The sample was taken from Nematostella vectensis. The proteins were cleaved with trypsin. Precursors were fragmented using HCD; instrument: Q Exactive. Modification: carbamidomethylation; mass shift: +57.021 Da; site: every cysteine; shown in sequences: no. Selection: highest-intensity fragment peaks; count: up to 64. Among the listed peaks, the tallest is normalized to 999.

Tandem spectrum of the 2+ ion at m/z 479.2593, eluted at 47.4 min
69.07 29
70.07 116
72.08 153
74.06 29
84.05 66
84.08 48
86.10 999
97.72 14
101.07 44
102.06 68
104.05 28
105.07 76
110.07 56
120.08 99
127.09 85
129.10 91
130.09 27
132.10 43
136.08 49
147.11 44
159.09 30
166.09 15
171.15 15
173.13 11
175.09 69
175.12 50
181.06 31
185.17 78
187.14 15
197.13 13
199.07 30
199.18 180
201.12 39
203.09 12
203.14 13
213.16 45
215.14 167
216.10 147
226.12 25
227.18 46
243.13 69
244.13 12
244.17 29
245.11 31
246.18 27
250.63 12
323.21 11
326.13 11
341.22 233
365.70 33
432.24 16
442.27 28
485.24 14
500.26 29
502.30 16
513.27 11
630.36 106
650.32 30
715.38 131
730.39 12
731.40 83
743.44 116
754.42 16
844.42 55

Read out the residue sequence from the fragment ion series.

Precursor m/z = 479.2593, charge = 2+, neutral mass = 956.504 Da.

y ladder as read from the C-terminus, with water plus a proton (19.018) as the base:
y1 147.11: +128.09 = K
y2 244.17: +97.06 = P
y3 341.22: +97.05 = P
y4 442.27: +101.05 = T
y6 715.38: +273.11 = a gap (could be C(+57.02) + L/I, or S + W, in either order)
y7 844.42: +129.04 = E
Taking the last y ion from MH+ leaves 113.09 = L/I

Together the steps give LE[gap 273.11]TPPK, with each open stretch written as its mass. Read L as L or I.

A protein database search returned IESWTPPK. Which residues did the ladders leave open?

Gap 273.11 -> SW (273.111)
Peptide mass: 956.497 Da (calculated).

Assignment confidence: 99%
Annotation: immonium P 70.07, immonium T 74.06, immonium E-H2O 84.05, immonium K-NH3 84.08, immonium L/I 86.10, immonium E 102.06, y1-H2O 129.10, y1-NH3 130.09, y1 147.11, immonium W 159.09, a2 215.14, b2 243.13, y2 244.17, y3-H2O 323.21, y3 341.22, y4 442.27, y6 715.38, y7 844.42